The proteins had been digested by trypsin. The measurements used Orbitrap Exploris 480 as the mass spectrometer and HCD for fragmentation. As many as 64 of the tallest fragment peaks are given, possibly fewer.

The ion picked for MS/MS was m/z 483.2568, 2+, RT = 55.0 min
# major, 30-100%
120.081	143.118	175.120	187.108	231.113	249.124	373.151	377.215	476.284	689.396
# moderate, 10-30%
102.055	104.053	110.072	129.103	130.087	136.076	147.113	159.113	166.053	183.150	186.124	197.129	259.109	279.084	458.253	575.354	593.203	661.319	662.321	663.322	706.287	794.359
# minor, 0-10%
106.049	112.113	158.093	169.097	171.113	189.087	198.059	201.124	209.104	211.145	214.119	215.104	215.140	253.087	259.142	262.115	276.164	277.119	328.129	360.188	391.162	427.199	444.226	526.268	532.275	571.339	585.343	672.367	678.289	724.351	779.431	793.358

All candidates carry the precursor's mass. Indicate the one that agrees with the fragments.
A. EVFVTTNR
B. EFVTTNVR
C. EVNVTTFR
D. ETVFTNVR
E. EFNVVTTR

Answer E: EFNVVTTR.

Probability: 0.99
Annotated peaks: 102.055 = a1; 120.081 = immonium F; 158.093 = y1-NH3; 175.120 = y1; 186.124 = internal NV-CO; 201.124 = internal VT; 214.119 = internal NV; 249.124 = a2; 259.109 = b2-H2O; 259.142 = y2-NH3; 276.164 = y2; 277.119 = b2; 360.188 = y3-NH3; 373.151 = b3-H2O; 377.215 = y3; 391.162 = b3; 476.284 = y4; 575.354 = y5; 672.367 = y6-NH3; 689.396 = y6